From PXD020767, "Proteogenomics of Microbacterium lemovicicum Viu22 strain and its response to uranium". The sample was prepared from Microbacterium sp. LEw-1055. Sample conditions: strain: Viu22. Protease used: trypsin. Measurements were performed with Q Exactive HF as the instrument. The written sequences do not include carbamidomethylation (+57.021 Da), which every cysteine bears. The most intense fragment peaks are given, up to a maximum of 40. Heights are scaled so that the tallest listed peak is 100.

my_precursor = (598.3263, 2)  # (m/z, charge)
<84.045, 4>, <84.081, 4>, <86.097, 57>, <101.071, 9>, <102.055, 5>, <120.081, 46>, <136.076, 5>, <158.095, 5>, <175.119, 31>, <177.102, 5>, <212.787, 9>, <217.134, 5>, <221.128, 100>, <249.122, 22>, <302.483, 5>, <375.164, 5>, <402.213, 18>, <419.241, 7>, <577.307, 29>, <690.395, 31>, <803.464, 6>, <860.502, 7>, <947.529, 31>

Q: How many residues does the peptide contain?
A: Residue count: 11.

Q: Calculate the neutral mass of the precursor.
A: Evaluating 2 × (m/z − 1.00728) gives 1194.638 Da.

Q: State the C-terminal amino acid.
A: Arginine (R)

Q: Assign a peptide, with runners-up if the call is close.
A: TFSGILSAPFR
Chance of being right: 99%
Alternatives: -

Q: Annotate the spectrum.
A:
m/z 86.097: imm(L/I)
m/z 120.081: imm(F)
m/z 158.095: y1-NH3
m/z 175.119: y1
m/z 221.128: a2
m/z 249.122: b2
m/z 375.164: b4-H2O
m/z 402.213: y3-NH3
m/z 419.241: y3
m/z 577.307: y5
m/z 690.395: y6
m/z 803.464: y7
m/z 860.502: y8
m/z 947.529: y9